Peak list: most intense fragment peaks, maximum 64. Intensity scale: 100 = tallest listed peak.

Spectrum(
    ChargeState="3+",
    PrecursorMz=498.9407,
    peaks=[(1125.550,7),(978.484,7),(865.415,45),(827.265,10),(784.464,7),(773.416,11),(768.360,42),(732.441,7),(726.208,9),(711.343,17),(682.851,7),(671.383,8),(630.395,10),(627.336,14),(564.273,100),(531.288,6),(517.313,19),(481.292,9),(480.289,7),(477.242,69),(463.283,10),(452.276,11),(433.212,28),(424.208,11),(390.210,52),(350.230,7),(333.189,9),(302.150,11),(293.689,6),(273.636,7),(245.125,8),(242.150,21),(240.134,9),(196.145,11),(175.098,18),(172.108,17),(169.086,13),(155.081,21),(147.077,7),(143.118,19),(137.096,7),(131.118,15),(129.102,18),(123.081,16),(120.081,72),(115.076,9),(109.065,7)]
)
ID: IQKFLPGFSSGASR, high, 99%
Mods: none; Elemental formula: C68H107N19O19; Bond coverage: 9 of 13; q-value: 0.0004; Measured neutral mass: 1493.800 Da
Fragment annotation: 564.273 (y6), 120.081 (immonium F), 477.242 (y5), 390.210 (y4), 865.415 (y9), 768.360 (y8), 433.212 (y9²⁺), 155.081 (internal PG), 242.150 (b2), 517.313 (b4), 711.343 (y7), 627.336 (y12²⁺), 302.150 (internal PGF), 424.208 (y9-H2O²⁺), 630.395 (b5), 333.189 (y3), 245.125 (y2-NH3), 682.851 (y13-NH3²⁺), 273.636 (y6-H2O²⁺), 784.464 (b7)

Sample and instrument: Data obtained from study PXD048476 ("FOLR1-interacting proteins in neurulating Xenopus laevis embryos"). The sample was prepared from Xenopus laevis. The study asks how folate receptor 1 (FOLR1) acts during neural tube formation beyond its role in folate transport. FOLR1 was immunoprecipitated from lysates of neurulating Xenopus laevis embryos, and the co-precipitated proteins were identified by LC-MS/MS. Control immunoprecipitations used anti-GFP antibody or normal rabbit IgG. Cleaved with trypsin. The instrument in this experiment was Q Exactive.